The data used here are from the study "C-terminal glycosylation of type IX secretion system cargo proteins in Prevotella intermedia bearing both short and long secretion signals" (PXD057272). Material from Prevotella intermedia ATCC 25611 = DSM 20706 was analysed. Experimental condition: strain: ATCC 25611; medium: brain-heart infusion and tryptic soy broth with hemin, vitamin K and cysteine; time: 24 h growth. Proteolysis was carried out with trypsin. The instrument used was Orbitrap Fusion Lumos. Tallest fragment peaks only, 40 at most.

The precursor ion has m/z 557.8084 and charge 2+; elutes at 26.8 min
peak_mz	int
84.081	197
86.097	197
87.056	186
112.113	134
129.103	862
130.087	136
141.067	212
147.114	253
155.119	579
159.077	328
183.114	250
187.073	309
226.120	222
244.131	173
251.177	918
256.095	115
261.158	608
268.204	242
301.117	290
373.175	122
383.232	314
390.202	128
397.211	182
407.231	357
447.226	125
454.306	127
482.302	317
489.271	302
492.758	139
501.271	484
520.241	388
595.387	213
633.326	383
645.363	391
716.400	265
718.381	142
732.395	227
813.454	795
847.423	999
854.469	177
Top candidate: [Delta:H(2)C(2)]-IKDVLGSDNK, 85% or something unlisted, 15%
Modifications: an acetaldehyde adduct on the N-terminus | Precursor error: -0.7 ppm | Explained intensity: 56% | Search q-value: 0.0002 | Protein match: Fructose-1,6-bisphosphate aldolase, class II (fba, A0A2A6ECV4) | Species: Prevotella intermedia | Order not fixed by the main ion series: I1-K2, G6-D8
Marked peaks: 847.423 [y8] | 251.177 [b2-NH3] | 129.103 [y1-H2O] | 261.158 [y2] | 520.241 [y5] | 633.326 [y6] | 482.302 [b4] | 383.232 [b3] | 147.114 [y1] | 268.204 [b2] | 732.395 [y7] | 595.387 [b5] | 86.097 [imm L/I] | 84.081 [imm K-NH3] | 87.056 [imm N] | 854.469 [b8] | 244.131 [y2-NH3] | 130.087 [y1-NH3] | 112.113 [a1] | 454.306 [a4] | 373.175 [LGSD internal]